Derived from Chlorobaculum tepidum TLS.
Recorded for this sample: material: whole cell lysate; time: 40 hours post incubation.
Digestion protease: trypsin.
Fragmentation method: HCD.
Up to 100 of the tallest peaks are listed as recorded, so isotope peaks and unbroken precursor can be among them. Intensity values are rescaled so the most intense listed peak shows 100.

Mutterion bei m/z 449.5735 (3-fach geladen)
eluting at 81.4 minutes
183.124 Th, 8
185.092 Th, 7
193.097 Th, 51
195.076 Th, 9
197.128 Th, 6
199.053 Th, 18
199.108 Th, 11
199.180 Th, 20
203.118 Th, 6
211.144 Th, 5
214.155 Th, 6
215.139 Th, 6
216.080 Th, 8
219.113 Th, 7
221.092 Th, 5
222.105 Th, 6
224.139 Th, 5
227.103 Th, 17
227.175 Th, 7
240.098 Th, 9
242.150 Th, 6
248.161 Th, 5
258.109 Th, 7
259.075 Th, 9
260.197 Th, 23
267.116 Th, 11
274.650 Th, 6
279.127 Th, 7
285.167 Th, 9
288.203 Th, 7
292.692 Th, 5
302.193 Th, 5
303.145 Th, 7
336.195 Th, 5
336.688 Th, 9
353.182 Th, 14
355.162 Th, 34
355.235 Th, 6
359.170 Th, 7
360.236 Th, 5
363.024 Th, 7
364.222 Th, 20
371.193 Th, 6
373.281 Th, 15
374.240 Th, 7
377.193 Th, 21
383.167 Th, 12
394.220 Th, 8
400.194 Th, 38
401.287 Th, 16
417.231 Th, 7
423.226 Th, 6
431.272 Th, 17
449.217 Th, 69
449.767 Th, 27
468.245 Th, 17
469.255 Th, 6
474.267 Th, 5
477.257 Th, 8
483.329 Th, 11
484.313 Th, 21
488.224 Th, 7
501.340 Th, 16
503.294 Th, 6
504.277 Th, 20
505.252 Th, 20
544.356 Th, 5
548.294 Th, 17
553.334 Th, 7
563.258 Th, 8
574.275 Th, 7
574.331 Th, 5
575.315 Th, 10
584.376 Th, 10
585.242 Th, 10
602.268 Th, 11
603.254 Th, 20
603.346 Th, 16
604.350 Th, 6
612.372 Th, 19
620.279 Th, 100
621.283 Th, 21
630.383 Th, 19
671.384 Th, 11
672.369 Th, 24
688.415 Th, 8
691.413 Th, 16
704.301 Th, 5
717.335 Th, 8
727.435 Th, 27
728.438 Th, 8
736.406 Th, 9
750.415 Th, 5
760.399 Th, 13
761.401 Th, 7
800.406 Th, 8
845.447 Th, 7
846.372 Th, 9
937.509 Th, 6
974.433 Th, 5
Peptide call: GYRQDPEQLLK
Match probability: 0.99
Mods: none; Calculated mass: 1345.6990 Da; Share of listed intensity explained: 46%; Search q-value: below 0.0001; Protein's organism: Chlorobaculum tepidum; Measured neutral mass: 1345.699 Da; Residues the ladder does not order: G1-Y2, L10-K11
Peak assignments:
620.279 → b5
193.097 → a2
400.194 → int RQD
355.162 → int PEQ
727.435 → y6
260.197 → y2
377.193 → b3
621.283 → b5 13C
484.313 → y4-NH3
505.252 → b4
364.222 → y6^2+
603.254 → b5-NH3
630.383 → y5
612.372 → y5-H2O
468.245 → int PEQL
501.340 → y4
373.281 → y3
353.182 → int EQL-H2O
602.268 → b5-H2O
483.329 → y4-H2O
846.372 → b7
728.438 → y6 13C
477.257 → a4
717.335 → b6
563.258 → int YRQD
359.170 → b6^2+
488.224 → b4-NH3
371.193 → int EQL
355.235 → int QLL
974.433 → b8
221.092 → b2